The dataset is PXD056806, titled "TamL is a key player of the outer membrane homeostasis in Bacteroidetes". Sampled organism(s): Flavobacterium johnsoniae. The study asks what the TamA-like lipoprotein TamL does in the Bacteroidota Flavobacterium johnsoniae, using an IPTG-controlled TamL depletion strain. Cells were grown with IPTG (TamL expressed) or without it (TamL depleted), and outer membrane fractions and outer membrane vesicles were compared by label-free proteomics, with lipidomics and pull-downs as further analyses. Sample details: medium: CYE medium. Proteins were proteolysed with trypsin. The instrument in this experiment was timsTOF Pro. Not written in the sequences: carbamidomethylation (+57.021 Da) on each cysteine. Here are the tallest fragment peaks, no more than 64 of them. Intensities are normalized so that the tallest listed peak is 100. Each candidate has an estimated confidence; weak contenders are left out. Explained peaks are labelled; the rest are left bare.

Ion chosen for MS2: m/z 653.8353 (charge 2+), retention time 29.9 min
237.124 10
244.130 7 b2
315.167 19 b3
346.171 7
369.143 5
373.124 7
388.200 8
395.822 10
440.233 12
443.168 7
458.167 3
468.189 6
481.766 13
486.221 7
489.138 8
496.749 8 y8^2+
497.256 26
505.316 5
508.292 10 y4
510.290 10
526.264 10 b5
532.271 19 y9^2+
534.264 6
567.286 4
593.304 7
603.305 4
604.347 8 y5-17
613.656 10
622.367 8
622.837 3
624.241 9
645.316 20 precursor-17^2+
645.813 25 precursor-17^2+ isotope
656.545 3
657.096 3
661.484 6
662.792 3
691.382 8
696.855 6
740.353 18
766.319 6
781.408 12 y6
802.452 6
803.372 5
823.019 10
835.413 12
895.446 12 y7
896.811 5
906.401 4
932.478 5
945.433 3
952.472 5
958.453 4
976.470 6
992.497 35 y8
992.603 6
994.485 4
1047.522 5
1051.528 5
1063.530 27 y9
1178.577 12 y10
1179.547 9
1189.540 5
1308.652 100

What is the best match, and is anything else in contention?
KDAPNCLYLGR (0.99)